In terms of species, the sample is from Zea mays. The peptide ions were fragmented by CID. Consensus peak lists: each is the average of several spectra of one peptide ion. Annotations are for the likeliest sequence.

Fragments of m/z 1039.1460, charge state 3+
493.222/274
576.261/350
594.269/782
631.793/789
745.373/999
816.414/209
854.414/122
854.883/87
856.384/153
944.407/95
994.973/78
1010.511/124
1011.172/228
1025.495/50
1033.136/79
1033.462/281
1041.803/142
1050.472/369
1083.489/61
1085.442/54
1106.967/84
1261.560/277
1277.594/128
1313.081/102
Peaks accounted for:
- y7, 745.373
- y8 +A, 816.414
- y12++, 631.793
- y19++, 1033.462
- y23++, 1261.560
- b4, 493.222
- b5 +T, 594.269
- b9, 1050.472
- b11 +NL, 1277.594
- b5-H2O, 576.261
- parent-H2O+++, 1033.136
Best match: SEIYTPEMVNLMESTQPDFSAPSGESLR
Chance of being right: 0.90
Modified residues: none
Molecular formula: C133H207N33O49S2
Share of listed intensity explained: 77%
Residues whose order the peaks leave open: S1-Y4, P6-V9, N10-L11, M12-Q16, P17-S20, P22-R28